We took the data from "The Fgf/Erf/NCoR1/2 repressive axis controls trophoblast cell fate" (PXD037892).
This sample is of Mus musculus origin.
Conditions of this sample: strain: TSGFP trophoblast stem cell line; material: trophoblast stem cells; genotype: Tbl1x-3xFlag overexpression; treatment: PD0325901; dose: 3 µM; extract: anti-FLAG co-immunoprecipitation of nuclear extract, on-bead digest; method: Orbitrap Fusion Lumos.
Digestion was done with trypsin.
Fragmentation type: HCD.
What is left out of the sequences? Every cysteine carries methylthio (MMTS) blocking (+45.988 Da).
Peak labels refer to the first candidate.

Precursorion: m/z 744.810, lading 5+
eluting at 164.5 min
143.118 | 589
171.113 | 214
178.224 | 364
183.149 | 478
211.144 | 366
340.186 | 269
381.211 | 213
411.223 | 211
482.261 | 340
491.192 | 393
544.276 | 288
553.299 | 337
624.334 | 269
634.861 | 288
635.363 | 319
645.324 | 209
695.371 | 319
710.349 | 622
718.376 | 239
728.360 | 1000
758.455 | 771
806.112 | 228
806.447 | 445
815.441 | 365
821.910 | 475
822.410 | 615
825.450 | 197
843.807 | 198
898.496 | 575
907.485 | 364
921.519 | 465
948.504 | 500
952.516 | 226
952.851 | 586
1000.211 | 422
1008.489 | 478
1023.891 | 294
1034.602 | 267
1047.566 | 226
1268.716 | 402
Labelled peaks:
y6 758.455
a2 143.118
y23^3+ iso1 952.851
y7 921.519
y20^3+ iso1 806.447
y10 1268.716
y13^2+ 815.441
y15^2+ 907.485
internal-PLEAA 482.261
internal-PLEAAA 553.299
y10^2+ iso1 635.363
y10^2+ 634.861
internal-PLE 340.186
y8 1034.602
y20^3+ 806.112
y23^3+ 952.516
b2 171.113
internal-PLEA 411.223
y21^3+ 843.807
Putative IDs:
#1 GIPLEAAAAAYYLPR(me2)HLAPSPTYPHLYPPYLIR | unlikely, 30%
#2 another sequence or form | likely, 70%